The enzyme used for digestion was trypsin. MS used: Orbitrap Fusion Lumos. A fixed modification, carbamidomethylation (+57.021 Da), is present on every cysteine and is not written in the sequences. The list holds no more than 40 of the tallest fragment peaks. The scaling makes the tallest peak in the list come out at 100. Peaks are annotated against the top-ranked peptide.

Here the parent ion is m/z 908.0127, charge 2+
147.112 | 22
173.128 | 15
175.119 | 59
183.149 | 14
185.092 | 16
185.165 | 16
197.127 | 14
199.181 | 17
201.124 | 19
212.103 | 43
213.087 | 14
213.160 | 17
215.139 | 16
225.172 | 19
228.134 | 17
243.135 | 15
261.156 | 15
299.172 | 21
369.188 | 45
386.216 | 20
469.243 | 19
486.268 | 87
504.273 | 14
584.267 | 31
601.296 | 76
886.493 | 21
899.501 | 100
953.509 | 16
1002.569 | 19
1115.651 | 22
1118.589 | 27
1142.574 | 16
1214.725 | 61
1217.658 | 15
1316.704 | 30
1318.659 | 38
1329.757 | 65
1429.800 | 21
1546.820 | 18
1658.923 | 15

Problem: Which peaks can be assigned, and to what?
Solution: 899.501 -> precursor-NH3++; 486.268 -> b(4); 601.296 -> b(5); 1329.757 -> y(12); 1214.725 -> y(11); 175.119 -> y(1); 369.188 -> y(3)-NH3; 212.103 -> internal PN; 584.267 -> b(5)-NH3; 1316.704 -> b(12); 1118.589 -> b(10); 1115.651 -> y(10); 1429.800 -> b(13); 386.216 -> y(3); 469.243 -> b(4)-NH3; 1002.569 -> y(9); 213.160 -> internal VI; 215.139 -> internal IT; 185.165 -> internal VI-CO; 953.509 -> b(9)-H2O; 1658.923 -> y(15); 1217.658 -> b(11); 197.127 -> internal IT-H2O

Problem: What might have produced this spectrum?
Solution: RITDDVIASFVVLPNR
Match probability: 99%

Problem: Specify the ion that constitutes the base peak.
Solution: You are looking at precursor-NH3++ at m/z 899.501, which corresponds to the whole peptide after loss of ammonia.